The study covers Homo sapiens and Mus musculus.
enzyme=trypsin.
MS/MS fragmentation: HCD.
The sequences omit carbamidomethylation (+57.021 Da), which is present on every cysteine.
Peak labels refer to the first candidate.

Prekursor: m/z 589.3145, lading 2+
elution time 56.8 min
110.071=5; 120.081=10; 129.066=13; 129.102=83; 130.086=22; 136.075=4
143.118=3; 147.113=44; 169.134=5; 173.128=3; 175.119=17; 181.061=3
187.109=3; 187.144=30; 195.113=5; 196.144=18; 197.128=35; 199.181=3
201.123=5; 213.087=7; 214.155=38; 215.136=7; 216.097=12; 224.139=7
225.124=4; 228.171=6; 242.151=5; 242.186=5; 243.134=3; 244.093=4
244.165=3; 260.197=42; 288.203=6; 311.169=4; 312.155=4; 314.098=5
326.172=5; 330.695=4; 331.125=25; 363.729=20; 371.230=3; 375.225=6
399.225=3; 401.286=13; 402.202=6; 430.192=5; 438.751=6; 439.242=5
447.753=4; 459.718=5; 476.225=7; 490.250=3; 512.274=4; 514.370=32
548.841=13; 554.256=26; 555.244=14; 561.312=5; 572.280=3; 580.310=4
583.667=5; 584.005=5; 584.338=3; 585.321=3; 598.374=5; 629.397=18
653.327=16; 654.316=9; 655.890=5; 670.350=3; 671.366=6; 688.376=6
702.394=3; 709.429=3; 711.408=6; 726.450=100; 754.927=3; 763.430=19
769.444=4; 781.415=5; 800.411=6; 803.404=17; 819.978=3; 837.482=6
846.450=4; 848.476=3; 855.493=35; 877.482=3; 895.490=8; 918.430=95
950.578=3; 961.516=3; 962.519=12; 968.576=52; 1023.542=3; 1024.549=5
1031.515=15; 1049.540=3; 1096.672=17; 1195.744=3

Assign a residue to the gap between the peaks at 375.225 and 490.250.
Here the gap is 115.025, a match for aspartate (D) with its residue mass of 115.027.

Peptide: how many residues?
It contains 10 residues.

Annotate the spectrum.
147.113 is y1+ +K; 260.197 is y2+ +L; 375.225 is y3+ +D; 490.250 is y4+ +D; 476.225 is b4+; 688.376 is b6+ +LV; 803.404 is b7+ +D; 402.202 is b7++; 918.430 is b8+ +D; 459.718 is b8++; 1031.515 is b9+ +L; 129.102 is y1-H2O+; 130.086 is y1-NH3+; 242.186 is y2-H2O+; 572.280 is b5-NH3+; 580.310 is p-H2O++; 120.081 is immonium F

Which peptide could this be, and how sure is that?
FGRDLVDDLK [very high]

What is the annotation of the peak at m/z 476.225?
At m/z 476.225: b4+, corresponding to the first 4 residues (FGRD), charge 1+.

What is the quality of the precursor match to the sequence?
Using the theoretical m/z of 589.3142, one obtains an error of +0.5 ppm.